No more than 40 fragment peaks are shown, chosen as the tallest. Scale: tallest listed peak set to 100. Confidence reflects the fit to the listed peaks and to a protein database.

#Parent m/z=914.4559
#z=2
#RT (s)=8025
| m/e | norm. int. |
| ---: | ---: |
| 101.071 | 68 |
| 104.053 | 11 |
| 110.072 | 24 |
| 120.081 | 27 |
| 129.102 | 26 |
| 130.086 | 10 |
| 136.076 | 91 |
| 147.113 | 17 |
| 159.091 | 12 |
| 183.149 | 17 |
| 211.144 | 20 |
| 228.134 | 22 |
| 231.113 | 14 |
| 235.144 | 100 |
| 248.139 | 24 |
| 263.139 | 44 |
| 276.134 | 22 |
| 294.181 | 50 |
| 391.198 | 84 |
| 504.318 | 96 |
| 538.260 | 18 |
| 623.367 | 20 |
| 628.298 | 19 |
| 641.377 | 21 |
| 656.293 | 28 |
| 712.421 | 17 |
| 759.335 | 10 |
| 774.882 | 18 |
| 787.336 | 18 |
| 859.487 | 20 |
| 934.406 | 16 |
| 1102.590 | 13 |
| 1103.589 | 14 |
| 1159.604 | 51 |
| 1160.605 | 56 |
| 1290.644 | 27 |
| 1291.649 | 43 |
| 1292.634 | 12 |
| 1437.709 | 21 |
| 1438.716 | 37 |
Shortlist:
1. YVQFMGGWFAHPIFK | firm
Formula: C92H122N20O18S
Calculated monoisotopic mass: 1826.8967 Da
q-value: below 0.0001
Protein: Lactase/phlorizin hydrolase (Lct, F8VPT3)
Location: 1624-1638
Protein's organism: Mus musculus
Stretches of unproven order: Y1-V2, G7-W8, F9-A10, P12-I13
Explained peaks: {"101.07": "imm Q", "104.05": "imm M", "110.07": "imm H", "120.08": "imm F", "129.10": "y1-H2O", "130.09": "y1-NH3", "136.08": "imm Y", "147.11": "y1", "159.09": "imm W", "183.15": "internal-PI-CO", "211.14": "internal-PI", "228.13": "internal-VQ", "235.14": "a2", "248.14": "internal-QF-CO", "263.14": "b2", "276.13": "internal-QF", "294.18": "y2", "391.20": "b3", "504.32": "y4", "538.26": "b4", "641.38": "y5", "774.88": "y13-NH3 2+", "859.49": "y7", "1102.59": "y9", "1103.59": "y9 13C", "1159.60": "y10", "1160.61": "y10 13C", "1290.64": "y11", "1437.71": "y12", "1438.72": "y12 13C"}

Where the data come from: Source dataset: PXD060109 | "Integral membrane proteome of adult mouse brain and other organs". The sample under study is from Mus musculus. Sample details: genotype: wild type; material: intestine; extract: integral membrane fraction (carbonate-extracted); time: adult. Cleaved with trypsin.